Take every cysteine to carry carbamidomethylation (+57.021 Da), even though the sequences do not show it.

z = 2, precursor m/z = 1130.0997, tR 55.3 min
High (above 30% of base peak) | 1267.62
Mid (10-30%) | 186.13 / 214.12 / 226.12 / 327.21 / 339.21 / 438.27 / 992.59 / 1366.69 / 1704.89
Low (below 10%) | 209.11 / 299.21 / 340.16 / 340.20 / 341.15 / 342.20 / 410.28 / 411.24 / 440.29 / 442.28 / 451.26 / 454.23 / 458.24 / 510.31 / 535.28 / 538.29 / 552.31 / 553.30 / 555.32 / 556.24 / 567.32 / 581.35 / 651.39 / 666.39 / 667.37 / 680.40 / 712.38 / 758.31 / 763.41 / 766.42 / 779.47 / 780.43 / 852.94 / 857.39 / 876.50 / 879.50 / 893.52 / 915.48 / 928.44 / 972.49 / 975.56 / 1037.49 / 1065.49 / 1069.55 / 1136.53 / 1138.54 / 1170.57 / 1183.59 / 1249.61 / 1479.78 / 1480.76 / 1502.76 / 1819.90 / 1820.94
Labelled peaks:
340.20  y3+
411.24  y4+
510.31  y5+
581.35  y6+
712.38  y7+
1170.57  y13+
1267.62  y14+
1366.69  y15+
1479.78  y16+
1704.89  y18+
852.94  y18++
1819.90  y19+
214.12  b2+
327.21  b3+
440.29  b4+
555.32  b5+
780.43  b7+
893.52  b8+
992.59  b9+
1249.61  y14-H2O+
538.29  b5-NH3+
763.41  b7-NH3+
876.50  b8-NH3+
975.56  b9-NH3+
186.13  a2+
299.21  a3+
209.11  int(AH)
226.12  int(PQ)
339.21  int(PQL)
340.16  int(PGGGA)
341.15  int(DPQ)
342.20  int(LLD)
438.27  int(PQLV)
454.23  int(LDPQ)
Ranking:
1. NVLLDPQLVPGGGASEMAVAHAL	confident
Modified residues: none | Precursor error: +5.3 ppm | Explained intensity: 75% | Backbone bonds with an ion: 13 of 22 | Order not fixed by the main ion series: N1-V2, P6-Q7, G11-E16, H21-L23

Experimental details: The biological material was derived from Homo sapiens. Fragmentation was carried out by HCD.